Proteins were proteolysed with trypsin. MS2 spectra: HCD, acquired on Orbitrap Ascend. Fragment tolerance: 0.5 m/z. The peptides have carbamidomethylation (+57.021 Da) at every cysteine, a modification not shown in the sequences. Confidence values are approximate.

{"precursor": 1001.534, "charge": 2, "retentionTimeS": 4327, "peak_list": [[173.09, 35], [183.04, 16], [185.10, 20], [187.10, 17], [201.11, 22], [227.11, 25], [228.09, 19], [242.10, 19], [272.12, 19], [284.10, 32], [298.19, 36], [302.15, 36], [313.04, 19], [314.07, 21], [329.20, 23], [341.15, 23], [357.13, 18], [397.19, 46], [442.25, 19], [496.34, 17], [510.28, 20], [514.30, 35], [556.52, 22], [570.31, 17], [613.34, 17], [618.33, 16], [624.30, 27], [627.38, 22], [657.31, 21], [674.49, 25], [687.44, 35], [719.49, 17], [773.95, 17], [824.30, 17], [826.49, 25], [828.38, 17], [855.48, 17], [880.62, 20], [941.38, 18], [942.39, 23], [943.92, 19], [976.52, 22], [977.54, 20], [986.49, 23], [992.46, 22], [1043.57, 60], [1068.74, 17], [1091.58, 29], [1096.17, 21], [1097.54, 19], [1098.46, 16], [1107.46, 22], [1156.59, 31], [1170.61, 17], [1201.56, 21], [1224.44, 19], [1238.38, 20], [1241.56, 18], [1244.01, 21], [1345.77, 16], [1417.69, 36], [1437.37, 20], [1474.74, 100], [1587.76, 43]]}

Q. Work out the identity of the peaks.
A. 1474.74 is y15, 1043.57 is y10, 397.19 is b4-H2O, 1587.76 is y16, 302.15 is b3, 1417.69 is y14, 173.09 is a2, 284.10 is b3-H2O, 1156.59 is y11, 624.30 is b7-H2O, 986.49 is y9, 201.11 is b2, 992.46 is prec-H2O 2+, 657.31 is y6, 185.10 is y1, 510.28 is b5-H2O, 242.10 is y2, 828.38 is b9-H2O, 1345.77 is b14, 183.04 is b2-H2O

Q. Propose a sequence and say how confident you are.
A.
#1 SITIIGGGFLGSELACALGR[+10.0083] (high, 99%)